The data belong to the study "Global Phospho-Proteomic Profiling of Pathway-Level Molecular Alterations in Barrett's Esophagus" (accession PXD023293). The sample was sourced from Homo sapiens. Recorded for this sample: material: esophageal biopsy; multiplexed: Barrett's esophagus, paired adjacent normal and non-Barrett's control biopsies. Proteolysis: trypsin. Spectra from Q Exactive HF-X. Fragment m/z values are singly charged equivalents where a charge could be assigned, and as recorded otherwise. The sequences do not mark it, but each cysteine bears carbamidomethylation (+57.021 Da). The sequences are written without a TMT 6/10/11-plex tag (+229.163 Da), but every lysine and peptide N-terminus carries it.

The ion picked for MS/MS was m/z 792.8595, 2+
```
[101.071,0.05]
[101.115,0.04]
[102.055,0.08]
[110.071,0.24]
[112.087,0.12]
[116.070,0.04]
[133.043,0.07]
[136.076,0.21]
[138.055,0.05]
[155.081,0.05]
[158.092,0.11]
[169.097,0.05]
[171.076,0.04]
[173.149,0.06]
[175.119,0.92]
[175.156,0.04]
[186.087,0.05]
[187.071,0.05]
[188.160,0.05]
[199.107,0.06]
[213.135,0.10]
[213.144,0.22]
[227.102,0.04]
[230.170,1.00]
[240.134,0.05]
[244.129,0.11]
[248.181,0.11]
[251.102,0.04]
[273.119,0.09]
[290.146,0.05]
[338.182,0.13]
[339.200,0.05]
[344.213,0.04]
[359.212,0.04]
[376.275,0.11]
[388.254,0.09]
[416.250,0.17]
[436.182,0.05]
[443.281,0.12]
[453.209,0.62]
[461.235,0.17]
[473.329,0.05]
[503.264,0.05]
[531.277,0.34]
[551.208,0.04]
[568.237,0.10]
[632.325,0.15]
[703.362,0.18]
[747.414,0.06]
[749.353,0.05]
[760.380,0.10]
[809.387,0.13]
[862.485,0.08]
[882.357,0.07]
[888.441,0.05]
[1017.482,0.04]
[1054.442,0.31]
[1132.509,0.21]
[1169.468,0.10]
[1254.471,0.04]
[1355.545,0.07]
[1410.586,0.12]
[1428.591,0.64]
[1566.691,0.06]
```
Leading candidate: WDTAGQEDYDR 99%
Formula: C65[13C]4H98N17[15N]O25 | Error: -0.7 ppm | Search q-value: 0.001 | Neutral mass: 1583.704 Da | Peptide ends: one end was not made by the enzyme
Assignments:
230.17	intact tag
175.12	y1
453.21	y3
531.28	b2
1054.44	y9
136.08	immonium Y
1132.51	b8
703.36	b4
416.25	b1
632.33	b3
112.09	immonium R-NH3
158.09	y1-NH3
568.24	y4
760.38	b5
1169.47	y10
388.25	a1
273.12	y2-NH3
102.06	immonium E
882.36	y7
888.44	b6
436.18	y3-NH3
186.09	internal GQ
101.07	immonium Q
290.15	y2
1017.48	b7
551.21	y4-NH3